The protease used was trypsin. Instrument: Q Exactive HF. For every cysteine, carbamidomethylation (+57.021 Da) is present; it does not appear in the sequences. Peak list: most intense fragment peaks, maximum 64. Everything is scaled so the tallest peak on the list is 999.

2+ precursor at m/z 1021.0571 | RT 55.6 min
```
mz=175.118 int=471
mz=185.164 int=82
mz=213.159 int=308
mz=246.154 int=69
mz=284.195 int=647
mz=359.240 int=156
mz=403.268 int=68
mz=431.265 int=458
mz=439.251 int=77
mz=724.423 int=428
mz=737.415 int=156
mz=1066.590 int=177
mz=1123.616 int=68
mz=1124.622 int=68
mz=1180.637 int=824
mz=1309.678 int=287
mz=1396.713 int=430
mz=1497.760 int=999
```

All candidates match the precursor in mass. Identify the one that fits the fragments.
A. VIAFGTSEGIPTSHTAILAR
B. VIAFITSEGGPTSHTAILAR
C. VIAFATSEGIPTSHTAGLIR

Answer: B
Count the b and y ions that match: 7 for A, 12 for B and 4 for C.

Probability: 99%
Annotated peaks:
- y1, 175.118
- a2, 185.164
- b2, 213.159
- y2, 246.154
- b3, 284.195
- y3, 359.240
- a4, 403.268
- b4, 431.265
- y10, 1066.590
- y11, 1123.616
- y11 M+1, 1124.622
- y12, 1180.637
- y13, 1309.678
- y14, 1396.713
- y15, 1497.760